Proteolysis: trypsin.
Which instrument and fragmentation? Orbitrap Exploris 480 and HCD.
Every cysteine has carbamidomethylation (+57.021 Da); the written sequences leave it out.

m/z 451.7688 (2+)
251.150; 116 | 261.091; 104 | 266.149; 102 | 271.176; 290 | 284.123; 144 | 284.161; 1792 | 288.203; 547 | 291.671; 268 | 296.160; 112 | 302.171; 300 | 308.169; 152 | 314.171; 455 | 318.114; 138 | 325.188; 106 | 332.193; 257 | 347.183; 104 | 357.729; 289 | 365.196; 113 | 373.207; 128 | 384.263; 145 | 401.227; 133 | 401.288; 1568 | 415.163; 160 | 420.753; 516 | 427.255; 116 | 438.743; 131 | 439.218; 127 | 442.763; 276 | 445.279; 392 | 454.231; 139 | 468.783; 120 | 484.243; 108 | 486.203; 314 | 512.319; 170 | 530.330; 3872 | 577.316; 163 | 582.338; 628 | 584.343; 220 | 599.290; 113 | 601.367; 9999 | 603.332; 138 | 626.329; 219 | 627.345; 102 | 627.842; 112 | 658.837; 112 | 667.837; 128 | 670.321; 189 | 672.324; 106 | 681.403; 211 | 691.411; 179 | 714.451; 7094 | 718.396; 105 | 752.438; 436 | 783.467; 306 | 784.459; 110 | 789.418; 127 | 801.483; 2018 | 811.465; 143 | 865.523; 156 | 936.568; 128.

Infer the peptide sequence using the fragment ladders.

The uncharged mass of the precursor at m/z 451.7688 (2+) is 901.523 Da.

y series (read from the C-terminus; start 19.018, water plus a proton):
y2 288.203: +269.185 = a mass that would fit L/I + R
y3 401.288: +113.085 = L/I
y4 530.330: +129.042 = E
y5 601.367: +71.037 = A
y6 714.451: +113.084 = L/I
y7 801.483: +87.032 = S
Delta mass, final y ion to intact peptide (MH+): 101.05 = T

b ladder (N-terminus first), start = proton (1.007):
b(n) 302.171: +301.164 = a stretch of undetermined residues
b(n) 373.207: +71.036 = A

These steps get as far as TSLAEL{269.185}, leaving the gaps open. L stands for leucine or isoleucine, which have the same mass.

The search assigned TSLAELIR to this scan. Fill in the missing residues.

The gap of 269.185 is IR, calculated 269.185.
The whole peptide comes to 901.523 Da, against 901.523 measured.

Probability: 99%
Peak identities: y2-17 271.18; b3-18 284.16; y2 288.20; internal LAE-18 296.16; b3 302.17; internal LAE 314.17; y6^2+ 357.73; b4 373.21; y3-17 384.26; y3 401.29; internal LAEL 427.26; precursor-18^2+ 442.76; b5-18 484.24; y4-18 512.32; y4 530.33; y5-17 584.34; y5 601.37; y6 714.45; y7-18 783.47; y7-17 784.46; y7 801.48